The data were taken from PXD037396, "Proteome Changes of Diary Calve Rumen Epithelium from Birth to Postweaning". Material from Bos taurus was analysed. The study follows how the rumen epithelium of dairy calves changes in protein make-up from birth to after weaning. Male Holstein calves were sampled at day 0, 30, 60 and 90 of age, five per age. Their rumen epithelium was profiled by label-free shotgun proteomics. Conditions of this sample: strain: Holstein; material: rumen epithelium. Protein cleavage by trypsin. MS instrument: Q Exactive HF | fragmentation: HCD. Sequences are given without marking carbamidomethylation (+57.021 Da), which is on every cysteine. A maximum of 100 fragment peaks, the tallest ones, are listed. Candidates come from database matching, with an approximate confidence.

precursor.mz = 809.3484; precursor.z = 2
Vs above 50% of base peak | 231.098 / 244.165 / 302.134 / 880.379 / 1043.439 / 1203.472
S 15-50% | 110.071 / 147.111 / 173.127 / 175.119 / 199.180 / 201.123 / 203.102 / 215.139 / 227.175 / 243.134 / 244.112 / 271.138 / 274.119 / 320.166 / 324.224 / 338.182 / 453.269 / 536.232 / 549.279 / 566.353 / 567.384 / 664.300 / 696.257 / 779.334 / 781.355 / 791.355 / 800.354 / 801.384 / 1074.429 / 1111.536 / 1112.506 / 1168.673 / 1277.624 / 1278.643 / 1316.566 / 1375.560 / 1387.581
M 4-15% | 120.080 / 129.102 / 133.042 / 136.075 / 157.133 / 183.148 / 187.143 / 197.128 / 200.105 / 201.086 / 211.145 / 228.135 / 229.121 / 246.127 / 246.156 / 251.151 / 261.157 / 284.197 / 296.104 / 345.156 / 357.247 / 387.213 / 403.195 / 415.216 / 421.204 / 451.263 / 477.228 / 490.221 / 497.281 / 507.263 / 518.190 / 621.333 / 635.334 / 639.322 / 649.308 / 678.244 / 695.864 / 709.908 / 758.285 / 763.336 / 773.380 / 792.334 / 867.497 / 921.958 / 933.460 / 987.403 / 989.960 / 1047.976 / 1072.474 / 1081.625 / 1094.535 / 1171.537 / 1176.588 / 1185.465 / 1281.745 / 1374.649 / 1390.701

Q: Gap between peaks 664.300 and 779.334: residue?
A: Observed 115.034, residue mass 115.027, matched to aspartate (D).

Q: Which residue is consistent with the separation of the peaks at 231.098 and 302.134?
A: The distance between the peaks is 71.036, which fits the residue mass of alanine (A), 71.037.

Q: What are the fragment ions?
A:
Imm-C(cam): 133.042
Imm-Y: 136.075
y1: 175.119
a2: 203.102
b2: 231.098
y2: 246.156
internal AMA: 274.119
b3: 302.134
internal ALC: 345.156
b4: 415.216
y5: 549.279
y6: 664.300
y7: 779.334
precursor-H2O++: 800.354
y8: 880.379
y9: 1043.439
y10-H2O: 1185.465
y10: 1203.472
y11: 1316.566
y12: 1387.581

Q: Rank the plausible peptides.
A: TEALCYTDDTAMAR, 99%

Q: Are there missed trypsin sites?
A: The peptide contains none.

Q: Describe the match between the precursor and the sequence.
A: Error +0.7 ppm vs. calculated m/z 809.3478.

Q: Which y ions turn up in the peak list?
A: y1, y2, y5, y6, y7, y8, y9, y10, y11 and y12.

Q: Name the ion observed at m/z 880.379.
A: The signal at m/z 880.379 corresponds to y8, namely the last 8 residues (TDDTAMAR), charge 1+.